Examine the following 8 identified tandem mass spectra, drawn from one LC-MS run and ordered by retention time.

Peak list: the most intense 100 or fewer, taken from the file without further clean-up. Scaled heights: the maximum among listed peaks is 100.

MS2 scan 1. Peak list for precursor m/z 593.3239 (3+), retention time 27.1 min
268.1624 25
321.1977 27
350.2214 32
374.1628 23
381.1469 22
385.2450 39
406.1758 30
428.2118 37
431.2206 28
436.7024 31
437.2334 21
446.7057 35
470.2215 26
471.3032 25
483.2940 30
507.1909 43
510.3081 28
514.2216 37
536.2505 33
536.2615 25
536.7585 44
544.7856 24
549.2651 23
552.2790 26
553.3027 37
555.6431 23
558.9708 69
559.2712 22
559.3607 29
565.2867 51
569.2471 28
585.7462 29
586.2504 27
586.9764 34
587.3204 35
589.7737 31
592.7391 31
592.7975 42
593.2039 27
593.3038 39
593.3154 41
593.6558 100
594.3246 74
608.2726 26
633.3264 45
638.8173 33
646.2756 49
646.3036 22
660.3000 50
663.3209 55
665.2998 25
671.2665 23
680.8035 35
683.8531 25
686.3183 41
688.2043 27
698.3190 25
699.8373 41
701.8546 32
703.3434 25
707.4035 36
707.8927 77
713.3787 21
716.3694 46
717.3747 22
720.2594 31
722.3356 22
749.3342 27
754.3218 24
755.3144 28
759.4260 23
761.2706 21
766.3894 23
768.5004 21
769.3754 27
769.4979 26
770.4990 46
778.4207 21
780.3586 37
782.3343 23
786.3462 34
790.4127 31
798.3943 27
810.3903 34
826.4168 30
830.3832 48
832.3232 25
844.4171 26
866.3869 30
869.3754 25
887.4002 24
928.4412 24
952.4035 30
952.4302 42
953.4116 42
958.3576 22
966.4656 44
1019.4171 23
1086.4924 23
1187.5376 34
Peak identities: 385.2450 [y6++], 707.4035 [y11++], 587.3204 [precursor-H2O+++], 436.7024 [b7++], 559.3607 [y4], 769.4979 [y6], 703.3434 [b11++]
Best hit: NLHNQQHHPLWLIK
Confidence: 90%
Next best: nothing close

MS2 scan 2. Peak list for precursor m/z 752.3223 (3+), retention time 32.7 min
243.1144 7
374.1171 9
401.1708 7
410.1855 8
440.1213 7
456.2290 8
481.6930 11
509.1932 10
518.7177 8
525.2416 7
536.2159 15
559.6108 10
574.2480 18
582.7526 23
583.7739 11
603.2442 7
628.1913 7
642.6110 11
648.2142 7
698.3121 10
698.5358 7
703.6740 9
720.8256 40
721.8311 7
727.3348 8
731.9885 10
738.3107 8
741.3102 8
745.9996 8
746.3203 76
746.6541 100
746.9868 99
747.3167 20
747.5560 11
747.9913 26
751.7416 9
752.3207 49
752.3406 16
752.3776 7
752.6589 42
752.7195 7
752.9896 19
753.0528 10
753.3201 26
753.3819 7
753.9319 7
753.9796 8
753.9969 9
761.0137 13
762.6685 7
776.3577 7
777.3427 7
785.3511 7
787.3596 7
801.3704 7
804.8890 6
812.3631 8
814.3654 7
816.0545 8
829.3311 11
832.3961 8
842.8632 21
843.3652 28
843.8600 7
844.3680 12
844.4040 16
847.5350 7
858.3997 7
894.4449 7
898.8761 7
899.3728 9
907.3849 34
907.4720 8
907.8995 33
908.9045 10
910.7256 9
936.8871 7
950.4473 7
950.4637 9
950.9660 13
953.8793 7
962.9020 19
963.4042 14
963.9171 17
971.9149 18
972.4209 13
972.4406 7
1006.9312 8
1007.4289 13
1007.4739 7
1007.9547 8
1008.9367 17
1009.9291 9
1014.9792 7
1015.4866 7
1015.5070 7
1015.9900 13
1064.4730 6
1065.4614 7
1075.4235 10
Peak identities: 746.6541 [precursor-H2O+++ 13C], 746.9868 [precursor-H2O+++ 13C2], 746.3203 [precursor-H2O+++], 752.3207 [precursor+++], 752.6589 [precursor+++ 13C], 720.8256 [y12++], 907.3849 [y15++], 843.3652 [y14++ 13C], 753.3201 [precursor+++ 13C3], 582.7526 [y10++], 842.8632 [y14++], 747.3167 [precursor-H2O+++ 13C3], 752.9896 [precursor+++ 13C2], 962.9020 [y16-NH3++], 574.2480 [y10-NH3++], 963.4042 [y16-NH3++ 13C], 1007.4289 [y17++ 13C], 844.3680 [y14++ 13C3], 698.3121 [y6], 899.3728 [y15-NH3++ 13C], 374.1171 [int EDE], 518.7177 [y9++], 812.3631 [y7], 1006.9312 [y17++], 898.8761 [y15-NH3++], 776.3577 [y13-H2O++], 953.8793 [b16++], 785.3511 [y13++], 843.8600 [y14++ 13C2]
Best hit: QNAQEDEYIQSHNFDSAMK
Confidence: 99%
Next best: nothing close

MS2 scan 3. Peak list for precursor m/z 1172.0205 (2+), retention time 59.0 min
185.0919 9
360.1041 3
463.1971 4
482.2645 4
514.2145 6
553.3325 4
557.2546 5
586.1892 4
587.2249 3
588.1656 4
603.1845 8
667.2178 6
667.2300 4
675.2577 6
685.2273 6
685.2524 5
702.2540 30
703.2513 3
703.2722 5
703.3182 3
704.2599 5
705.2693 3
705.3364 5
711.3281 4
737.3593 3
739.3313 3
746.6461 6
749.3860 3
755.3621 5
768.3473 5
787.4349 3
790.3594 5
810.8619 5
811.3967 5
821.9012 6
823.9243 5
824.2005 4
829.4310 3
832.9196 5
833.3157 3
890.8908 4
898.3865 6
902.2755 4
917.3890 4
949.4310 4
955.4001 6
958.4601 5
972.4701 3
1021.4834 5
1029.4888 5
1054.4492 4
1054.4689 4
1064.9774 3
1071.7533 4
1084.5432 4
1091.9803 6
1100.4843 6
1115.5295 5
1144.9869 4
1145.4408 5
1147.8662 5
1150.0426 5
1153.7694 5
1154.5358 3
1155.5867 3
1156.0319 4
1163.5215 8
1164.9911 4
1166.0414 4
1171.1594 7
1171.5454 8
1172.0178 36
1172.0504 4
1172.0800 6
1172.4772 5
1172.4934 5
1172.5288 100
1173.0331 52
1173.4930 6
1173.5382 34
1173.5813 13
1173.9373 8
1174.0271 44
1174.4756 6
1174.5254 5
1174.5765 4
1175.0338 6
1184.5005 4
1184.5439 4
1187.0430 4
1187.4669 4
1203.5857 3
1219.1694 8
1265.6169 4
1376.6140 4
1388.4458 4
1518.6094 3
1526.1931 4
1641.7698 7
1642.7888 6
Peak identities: 1172.0178 [precursor++], 702.2540 [b6], 1163.5215 [precursor-NH3++], 603.1845 [b5], 1641.7698 [y15], 685.2273 [b6-NH3], 898.3865 [b8], 955.4001 [b9], 958.4601 [y8], 811.3967 [y7-H2O], 1029.4888 [y9], 1054.4689 [b10], 482.2645 [y4-NH3], 360.1041 [int EDD], 703.2513 [b6 13C], 829.4310 [y7]
Best hit: NEDDEVPVGVEMAENTDNPLR
Confidence: 90%
Next best: nothing close

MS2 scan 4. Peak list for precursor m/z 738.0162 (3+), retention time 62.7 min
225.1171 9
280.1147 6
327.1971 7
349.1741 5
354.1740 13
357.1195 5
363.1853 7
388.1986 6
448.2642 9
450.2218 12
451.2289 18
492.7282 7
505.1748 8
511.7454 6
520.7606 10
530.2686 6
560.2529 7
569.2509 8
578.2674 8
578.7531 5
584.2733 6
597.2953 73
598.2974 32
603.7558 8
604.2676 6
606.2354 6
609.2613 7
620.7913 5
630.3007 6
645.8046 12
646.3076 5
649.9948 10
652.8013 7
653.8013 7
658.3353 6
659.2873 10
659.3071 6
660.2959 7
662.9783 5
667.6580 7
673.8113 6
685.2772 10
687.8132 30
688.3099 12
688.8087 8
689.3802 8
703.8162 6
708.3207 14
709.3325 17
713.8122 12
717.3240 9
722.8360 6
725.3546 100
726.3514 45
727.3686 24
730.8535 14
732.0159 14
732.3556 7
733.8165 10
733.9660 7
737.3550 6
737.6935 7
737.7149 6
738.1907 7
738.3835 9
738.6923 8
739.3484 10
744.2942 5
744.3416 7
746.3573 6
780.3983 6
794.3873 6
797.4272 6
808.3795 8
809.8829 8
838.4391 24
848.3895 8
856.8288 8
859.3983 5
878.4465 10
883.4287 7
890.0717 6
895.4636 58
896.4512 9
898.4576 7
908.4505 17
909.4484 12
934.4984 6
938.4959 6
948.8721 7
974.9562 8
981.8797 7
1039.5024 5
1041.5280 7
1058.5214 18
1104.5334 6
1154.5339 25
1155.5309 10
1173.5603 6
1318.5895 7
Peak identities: 725.3546 [y6], 597.2953 [y5], 895.4636 [y8], 726.3514 [y6 13C], 598.2974 [y5 13C], 687.8132 [b11++], 1154.5339 [b9], 838.4391 [y7], 1058.5214 [y9], 908.4505 [b7], 708.3207 [y6-NH3], 732.0159 [precursor-H2O+++], 354.1740 [y6-H2O++], 909.4484 [b7 13C], 450.2218 [y4], 688.3099 [b11++ 13C], 1155.5309 [b9 13C], 878.4465 [y8-NH3], 520.7606 [y9-H2O++], 688.8087 [b11++ 13C2], 569.2509 [b9-NH3++], 808.3795 [b13++], 578.2674 [y10-H2O++], 744.3416 [b12++], 652.8013 [y11++], 732.3556 [precursor-H2O+++ 13C], 363.1853 [y6++], 511.7454 [b8-NH3++], 1173.5603 [y10], 659.3071 [b10++], 780.3983 [b6], 1039.5024 [b8]
Best hit: LLTHWEQMDYGLQFTSSR
Confidence: 99%
Next best: nothing close

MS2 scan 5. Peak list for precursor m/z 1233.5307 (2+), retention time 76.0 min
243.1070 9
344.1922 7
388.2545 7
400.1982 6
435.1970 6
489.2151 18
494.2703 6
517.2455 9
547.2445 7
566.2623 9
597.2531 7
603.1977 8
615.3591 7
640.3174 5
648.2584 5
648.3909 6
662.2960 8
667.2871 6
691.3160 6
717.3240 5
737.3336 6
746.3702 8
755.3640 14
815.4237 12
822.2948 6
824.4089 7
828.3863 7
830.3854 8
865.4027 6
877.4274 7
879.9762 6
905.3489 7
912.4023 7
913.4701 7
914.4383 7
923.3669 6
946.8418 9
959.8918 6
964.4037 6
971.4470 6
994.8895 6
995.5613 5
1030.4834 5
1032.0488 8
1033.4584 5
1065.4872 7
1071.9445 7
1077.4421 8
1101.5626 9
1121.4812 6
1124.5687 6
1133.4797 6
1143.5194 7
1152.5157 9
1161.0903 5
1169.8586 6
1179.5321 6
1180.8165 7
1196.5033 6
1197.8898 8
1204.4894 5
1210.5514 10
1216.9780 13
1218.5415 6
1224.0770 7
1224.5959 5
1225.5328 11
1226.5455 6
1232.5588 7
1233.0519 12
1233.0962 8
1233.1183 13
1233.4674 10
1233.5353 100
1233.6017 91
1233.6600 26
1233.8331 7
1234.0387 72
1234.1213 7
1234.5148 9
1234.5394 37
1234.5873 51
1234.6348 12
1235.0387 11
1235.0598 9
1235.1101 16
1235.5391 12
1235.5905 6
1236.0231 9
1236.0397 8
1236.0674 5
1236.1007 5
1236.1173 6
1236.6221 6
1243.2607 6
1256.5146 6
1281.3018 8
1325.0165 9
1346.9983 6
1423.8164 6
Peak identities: 1233.5353 [precursor++], 1210.5514 [b11], 517.2455 [b5], 905.3489 [y7-H2O], 435.1970 [y3], 1256.5146 [y10], 923.3669 [y7], 648.2584 [y5-NH3], 1030.4834 [b10-NH3]
Best hit: INSMAAMQSLYAFDEEETEMR
Confidence: 90%
Next best: nothing close

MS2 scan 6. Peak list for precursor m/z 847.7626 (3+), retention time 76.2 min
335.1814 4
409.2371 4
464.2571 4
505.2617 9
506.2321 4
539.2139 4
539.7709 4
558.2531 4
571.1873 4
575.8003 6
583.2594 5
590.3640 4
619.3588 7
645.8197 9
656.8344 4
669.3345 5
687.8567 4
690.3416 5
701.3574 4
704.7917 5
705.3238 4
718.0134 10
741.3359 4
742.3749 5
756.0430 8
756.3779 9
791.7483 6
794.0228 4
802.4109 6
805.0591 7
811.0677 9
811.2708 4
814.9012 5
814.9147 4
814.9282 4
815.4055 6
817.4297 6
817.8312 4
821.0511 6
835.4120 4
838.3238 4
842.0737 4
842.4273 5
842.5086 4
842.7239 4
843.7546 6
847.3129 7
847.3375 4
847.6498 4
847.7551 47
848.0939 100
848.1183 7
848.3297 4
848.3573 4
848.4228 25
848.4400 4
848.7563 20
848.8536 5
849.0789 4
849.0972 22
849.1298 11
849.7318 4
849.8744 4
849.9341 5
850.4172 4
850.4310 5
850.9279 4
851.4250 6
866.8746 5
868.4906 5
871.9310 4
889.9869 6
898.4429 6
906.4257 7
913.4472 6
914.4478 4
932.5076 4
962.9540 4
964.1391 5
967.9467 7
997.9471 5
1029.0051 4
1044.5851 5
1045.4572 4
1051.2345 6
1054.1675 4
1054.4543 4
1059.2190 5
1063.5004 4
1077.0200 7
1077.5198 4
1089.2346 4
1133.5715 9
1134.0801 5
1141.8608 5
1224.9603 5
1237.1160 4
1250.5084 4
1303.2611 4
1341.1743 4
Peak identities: 848.0939 [precursor+++ 13C], 847.7551 [precursor+++], 718.0134 [y19+++], 505.2617 [b4], 913.4472 [y9], 868.4906 [b7], 842.4273 [y8], 814.9147 [b13++], 842.0737 [precursor-NH3+++], 914.4478 [y9 13C], 705.3238 [y13++], 850.4172 [b14++]
Best hit: IYLDIIHTYMEVHATVYGSSTK
Confidence: 90%
Next best: nothing close

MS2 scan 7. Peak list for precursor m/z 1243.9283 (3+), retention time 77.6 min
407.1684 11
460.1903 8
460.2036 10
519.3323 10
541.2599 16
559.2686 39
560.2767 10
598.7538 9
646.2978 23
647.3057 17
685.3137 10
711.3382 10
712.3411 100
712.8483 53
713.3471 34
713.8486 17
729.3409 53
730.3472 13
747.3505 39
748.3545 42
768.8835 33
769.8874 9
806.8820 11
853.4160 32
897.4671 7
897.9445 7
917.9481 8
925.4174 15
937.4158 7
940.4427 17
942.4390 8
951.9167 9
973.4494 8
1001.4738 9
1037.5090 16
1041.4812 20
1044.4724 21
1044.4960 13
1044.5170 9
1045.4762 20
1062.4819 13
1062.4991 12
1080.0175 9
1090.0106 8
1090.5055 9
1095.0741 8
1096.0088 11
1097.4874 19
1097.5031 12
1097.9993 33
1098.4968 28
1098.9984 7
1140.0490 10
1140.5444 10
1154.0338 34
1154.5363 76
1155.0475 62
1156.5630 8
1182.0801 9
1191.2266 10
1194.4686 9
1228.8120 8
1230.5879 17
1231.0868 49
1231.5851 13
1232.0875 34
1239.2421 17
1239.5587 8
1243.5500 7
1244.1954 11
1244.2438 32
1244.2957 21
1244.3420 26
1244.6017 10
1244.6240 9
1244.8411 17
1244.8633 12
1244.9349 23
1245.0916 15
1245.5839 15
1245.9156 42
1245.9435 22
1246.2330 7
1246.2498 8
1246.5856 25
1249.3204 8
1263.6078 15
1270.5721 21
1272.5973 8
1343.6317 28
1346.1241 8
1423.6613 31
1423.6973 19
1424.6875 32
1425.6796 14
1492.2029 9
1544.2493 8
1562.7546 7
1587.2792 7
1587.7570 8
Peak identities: 712.3411 [y13++], 729.3409 [b8-H2O], 712.8483 [y13++ 13C], 1231.0868 [y22++ 13C], 747.3505 [b8], 559.2686 [b6], 713.3471 [y13++ 13C2], 1232.0875 [y22++ 13C3], 768.8835 [y14++], 853.4160 [y7], 1343.6317 [y24++], 646.2978 [b7], 1270.5721 [b13], 1041.4812 [y9], 1423.6973 [y13], 1230.5879 [y22++], 940.4427 [y8], 647.3057 [b7 13C], 713.8486 [y13++ 13C3], 541.2599 [b6-H2O], 730.3472 [b8-H2O 13C], 1044.4960 [b11], 1231.5851 [y22++ 13C2], 560.2767 [b6 13C], 460.2036 [b5], 1182.0801 [y21++], 1090.5055 [y19++ 13C], 1492.2029 [y27++], 1090.0106 [y19++], 973.4494 [b10]
Best hit: EASTAVSTPEAPEPPSQEQWAIPVDATSPVGDFYR
Confidence: 90%
Next best: nothing close

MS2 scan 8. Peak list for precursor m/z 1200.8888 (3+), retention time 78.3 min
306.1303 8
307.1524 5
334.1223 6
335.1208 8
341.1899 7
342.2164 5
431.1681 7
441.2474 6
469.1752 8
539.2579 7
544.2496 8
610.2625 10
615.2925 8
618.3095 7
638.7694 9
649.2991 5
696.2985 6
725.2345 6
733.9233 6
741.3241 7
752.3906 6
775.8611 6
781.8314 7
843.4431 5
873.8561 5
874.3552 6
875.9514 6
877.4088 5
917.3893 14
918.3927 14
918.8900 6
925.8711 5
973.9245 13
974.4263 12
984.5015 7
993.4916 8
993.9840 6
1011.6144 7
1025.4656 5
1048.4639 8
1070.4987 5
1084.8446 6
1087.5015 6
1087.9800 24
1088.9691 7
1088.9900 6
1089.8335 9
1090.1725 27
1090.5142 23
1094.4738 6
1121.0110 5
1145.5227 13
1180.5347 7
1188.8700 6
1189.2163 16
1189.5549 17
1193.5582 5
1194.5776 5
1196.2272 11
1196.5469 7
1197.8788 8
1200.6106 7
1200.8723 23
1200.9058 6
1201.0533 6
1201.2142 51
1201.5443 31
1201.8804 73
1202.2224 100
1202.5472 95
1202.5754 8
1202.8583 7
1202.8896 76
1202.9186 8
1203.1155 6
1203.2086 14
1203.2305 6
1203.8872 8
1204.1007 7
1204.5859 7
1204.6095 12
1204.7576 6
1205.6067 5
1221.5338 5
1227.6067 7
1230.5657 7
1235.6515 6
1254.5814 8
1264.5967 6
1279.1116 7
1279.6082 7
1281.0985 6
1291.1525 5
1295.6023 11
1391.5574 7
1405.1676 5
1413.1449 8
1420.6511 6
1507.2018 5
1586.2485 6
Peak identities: 1201.8804 [precursor+++ 13C3], 1201.2142 [precursor+++ 13C], 1201.5443 [precursor+++ 13C2], 1090.1725 [y30+++ 13C], 1090.5142 [y30+++ 13C2], 1200.8723 [precursor+++], 1089.8335 [y30+++], 544.2496 [b4], 615.2925 [b5], 306.1303 [a2], 341.1899 [y3], 431.1681 [b3], 1264.5967 [b12], 1087.5015 [b11-CH4SO], 334.1223 [b2], 441.2474 [y8-NH3++], 1094.4738 [b10]
Best hit: M(ox)WPLAFGSGMGLGMAYSNC(cam)QHDFQAPYLLHGK
Confidence: 90%
Next best: nothing close

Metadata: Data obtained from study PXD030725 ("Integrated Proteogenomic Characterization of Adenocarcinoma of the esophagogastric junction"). The sample originates from Homo sapiens. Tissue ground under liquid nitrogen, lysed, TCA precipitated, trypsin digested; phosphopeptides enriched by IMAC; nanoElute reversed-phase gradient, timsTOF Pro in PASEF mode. Recorded for this sample: material: esophagogastric junction tissue. The peptides result from digestion with trypsin.